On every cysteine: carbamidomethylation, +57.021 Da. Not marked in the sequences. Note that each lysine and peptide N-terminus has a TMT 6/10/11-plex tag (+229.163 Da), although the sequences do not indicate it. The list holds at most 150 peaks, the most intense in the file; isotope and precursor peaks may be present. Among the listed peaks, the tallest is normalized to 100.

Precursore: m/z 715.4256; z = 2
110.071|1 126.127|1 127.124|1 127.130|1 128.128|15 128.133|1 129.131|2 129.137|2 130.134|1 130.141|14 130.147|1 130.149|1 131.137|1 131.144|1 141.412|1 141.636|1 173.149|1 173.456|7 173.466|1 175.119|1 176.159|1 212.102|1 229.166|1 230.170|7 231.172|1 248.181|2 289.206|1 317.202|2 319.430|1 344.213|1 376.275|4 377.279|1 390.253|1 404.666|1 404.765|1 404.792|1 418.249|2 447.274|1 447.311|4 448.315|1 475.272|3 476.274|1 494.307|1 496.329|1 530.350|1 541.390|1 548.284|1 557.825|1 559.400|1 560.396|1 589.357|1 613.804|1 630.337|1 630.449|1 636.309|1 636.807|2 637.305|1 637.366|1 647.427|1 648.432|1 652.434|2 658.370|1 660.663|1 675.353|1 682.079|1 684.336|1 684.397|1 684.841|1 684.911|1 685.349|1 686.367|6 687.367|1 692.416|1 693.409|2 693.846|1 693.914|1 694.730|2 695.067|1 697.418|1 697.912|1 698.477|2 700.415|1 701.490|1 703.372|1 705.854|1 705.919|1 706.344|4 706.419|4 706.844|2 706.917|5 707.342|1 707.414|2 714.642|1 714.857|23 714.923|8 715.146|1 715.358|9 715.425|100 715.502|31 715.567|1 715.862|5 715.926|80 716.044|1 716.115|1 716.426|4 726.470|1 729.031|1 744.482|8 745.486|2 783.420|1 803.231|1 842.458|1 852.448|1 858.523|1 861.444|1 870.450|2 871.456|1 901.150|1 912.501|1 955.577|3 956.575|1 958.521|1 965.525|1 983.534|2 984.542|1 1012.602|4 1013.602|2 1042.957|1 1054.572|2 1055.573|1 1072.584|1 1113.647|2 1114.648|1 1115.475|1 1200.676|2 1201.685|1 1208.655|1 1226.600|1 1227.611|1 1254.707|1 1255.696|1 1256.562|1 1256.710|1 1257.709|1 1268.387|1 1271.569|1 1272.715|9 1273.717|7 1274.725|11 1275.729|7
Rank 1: STGPNPSIAK (secure, 99%)
Modified residues: only the fixed ones
Precursor mass error: +1.7 ppm
Explained intensity: 47%
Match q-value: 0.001
Source protein: Protein-glutamine gamma-glutamyltransferase 4 (TGM4, P49221)
Species: Homo sapiens
Specificity: one end was not made by the enzyme
Order not fixed by the main ion series: none
Peak assignments:
  126.13 reporter
  127.12 reporter
  127.13 reporter
  128.13 reporter
  128.13 reporter
  129.13 reporter
  129.14 reporter
  130.13 reporter
  130.14 reporter
  130.15 reporter
  131.14 reporter
  131.14 reporter
  212.10 PN internal
  230.17 cleaved tag
  231.17 cleaved tag+i
  289.21 a1
  317.20 b1
  376.28 y1
  377.28 y1+i
  390.25 a2
  418.25 b2
  447.27 a3
  447.31 y2
  448.32 y2+i
  475.27 b3
  476.27 b3+i
  560.40 y3
  647.43 y4
  648.43 y4+i
  658.37 a5
  686.37 b5
  687.37 b5+i
  706.42 p-H2O²⁺
  706.92 p-NH3²⁺
  707.41 p-NH3²⁺+i
  715.43 p²⁺
  726.47 y5-H2O
  744.48 y5
  745.49 y5+i
  783.42 b6
  842.46 a7
  852.45 b7-H2O
  858.52 y6
  870.45 b7
  871.46 b7+i
  955.58 y7
  956.58 y7+i
  965.53 b8-H2O
  983.53 b8
  984.54 b8+i
  1012.60 y8
  1013.60 y8+i
  1054.57 b9
  1055.57 b9+i
  1113.65 y9
  1114.65 y9+i

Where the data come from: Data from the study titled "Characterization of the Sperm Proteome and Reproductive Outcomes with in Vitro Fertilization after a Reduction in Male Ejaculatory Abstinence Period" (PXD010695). Source species: Homo sapiens. Sperm proteins digested with trypsin; label-free LC-MS/MS proteomics and analysis of lysine modifications (trimethyl, butyryl, propionyl, malonyl). Conditions of this sample: material: sperm from semen; clinical group: normal. Protease for the digest: trypsin. Spectra were recorded on Orbitrap Fusion using HCD fragmentation.